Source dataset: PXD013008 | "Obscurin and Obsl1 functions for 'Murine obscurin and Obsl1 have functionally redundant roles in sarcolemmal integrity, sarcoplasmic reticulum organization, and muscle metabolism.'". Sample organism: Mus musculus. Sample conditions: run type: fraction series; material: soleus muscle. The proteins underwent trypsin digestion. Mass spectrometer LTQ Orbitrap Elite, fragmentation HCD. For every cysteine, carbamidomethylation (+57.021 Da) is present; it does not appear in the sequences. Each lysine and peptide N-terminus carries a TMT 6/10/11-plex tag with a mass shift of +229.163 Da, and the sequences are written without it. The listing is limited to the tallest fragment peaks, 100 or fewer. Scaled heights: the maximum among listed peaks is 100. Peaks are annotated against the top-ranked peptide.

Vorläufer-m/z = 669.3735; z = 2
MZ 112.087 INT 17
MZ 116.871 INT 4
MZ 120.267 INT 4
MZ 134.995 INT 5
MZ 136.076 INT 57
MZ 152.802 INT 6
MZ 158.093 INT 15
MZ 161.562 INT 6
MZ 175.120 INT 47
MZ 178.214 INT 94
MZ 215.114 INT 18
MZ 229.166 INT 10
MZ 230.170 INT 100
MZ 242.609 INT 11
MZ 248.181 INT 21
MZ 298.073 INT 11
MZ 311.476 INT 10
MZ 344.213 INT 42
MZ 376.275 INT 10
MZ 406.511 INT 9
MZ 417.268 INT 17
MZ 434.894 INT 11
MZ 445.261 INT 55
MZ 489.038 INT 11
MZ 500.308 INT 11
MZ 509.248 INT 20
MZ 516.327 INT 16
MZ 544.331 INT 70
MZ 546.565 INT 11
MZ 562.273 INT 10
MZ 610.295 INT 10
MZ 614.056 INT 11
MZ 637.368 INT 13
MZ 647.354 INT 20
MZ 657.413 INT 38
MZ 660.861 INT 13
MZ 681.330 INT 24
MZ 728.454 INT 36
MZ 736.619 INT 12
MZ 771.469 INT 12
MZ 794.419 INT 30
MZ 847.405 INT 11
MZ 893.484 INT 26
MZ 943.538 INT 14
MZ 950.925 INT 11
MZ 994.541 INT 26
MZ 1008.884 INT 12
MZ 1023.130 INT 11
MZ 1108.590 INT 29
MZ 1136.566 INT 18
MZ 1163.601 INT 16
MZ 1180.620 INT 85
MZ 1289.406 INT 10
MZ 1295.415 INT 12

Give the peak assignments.
175.120 -> y1, 509.248 -> y5, 610.295 -> y6, 681.330 -> y7, 794.419 -> y8, 893.484 -> y9, 994.541 -> y10, 344.213 -> b1, 445.261 -> b2, 544.331 -> b3, 657.413 -> b4, 728.454 -> b5, 943.538 -> b8, 158.093 -> y1-NH3, 215.114 -> y2-NH3, 417.268 -> a2, 660.861 -> parent-NH3^2, 112.087 -> imm R-NH3, 136.076 -> imm Y, 230.170 -> cleaved tag

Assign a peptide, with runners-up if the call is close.
NTVIATGGYGR, almost certain, 99%

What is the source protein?
Succinate dehydrogenase [ubiquinone] flavoprotein subunit, mitochondrial (Sdha, Q8K2B3), residues 251 to 261.

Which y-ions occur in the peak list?
y1, y5, y6, y7, y8, y9 and y10.

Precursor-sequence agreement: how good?
The theoretical m/z is 669.3724, which gives an error of +1.7 ppm.

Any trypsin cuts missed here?
Missed sites: 0.